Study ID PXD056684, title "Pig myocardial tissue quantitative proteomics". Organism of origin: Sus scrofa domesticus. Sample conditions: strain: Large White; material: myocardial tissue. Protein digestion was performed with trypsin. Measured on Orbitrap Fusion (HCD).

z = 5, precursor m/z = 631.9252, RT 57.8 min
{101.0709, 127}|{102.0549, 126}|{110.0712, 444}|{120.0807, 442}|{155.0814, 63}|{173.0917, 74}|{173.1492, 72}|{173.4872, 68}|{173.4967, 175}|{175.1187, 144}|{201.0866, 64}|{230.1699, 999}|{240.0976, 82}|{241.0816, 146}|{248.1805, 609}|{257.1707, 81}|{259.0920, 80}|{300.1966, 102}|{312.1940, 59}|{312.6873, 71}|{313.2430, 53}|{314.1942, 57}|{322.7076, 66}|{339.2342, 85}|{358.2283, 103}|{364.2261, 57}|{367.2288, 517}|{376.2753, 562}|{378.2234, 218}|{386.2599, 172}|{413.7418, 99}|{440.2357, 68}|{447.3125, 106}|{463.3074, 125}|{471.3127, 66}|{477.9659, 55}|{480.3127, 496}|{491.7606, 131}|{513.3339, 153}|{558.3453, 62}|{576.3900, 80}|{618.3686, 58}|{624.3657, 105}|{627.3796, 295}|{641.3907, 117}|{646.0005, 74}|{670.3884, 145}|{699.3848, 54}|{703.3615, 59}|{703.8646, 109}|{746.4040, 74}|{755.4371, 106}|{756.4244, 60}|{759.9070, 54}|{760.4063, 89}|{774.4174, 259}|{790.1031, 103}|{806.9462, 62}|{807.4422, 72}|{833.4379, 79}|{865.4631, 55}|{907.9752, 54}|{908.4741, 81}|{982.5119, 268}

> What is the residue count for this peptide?
20 amino acid residues.

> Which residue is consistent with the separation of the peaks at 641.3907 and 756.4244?
Observed 115.0337, residue mass 115.0269, matched to aspartate (D).

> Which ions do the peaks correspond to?
ion	m/z
y1 +K[TMT6plex]	376.2753
y2 +H	513.3339
y2^2	257.1707
y3 +Q	641.3907
y4 +D	756.4244
y6 +PE	982.5119
y6^2	491.7606
y7^2 +K[TMT6plex]	670.3884
y9^2 +C[Carbamidomethyl]I	806.9462
y11^2 +SD	907.9752
b1 +[TMT6plex]-H	367.2288
b2 +L	480.3127
b3 +F	627.3796
b3^2	314.1942
b4 +Q	755.4371
b4^2	378.2234
b5^2 +A	413.7418
y3-NH3	624.3657
y3-NH3^2	312.6873
a1	339.2342
internal AE-CO	173.0917
internal AE	201.0866
internal EE-H2O	241.0816
internal EE	259.0920
internal K[TMT6plex]PED	699.3848
internal DC[Carbamidomethyl]IK[TMT6plex]	746.4040
Q immonium	101.0709
E immonium	102.0549
H immonium	110.0712
F immonium	120.0807
cleaved tag	230.1699
y9^2 M+1	807.4422
y11^2 M+1	908.4741

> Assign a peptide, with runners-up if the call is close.
[TMT6plex]-HLFQAEEEQSDC[Carbamidomethyl]IK[TMT6plex]PEDQHK[TMT6plex]
How sure: firm
Not ruled out: none close

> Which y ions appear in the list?
y1, y2, y3, y4, y6, y7, y9 and y11.

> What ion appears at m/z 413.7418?
m/z 413.7418 = b5^2; the first 5 residues (HLFQA), charge 2+.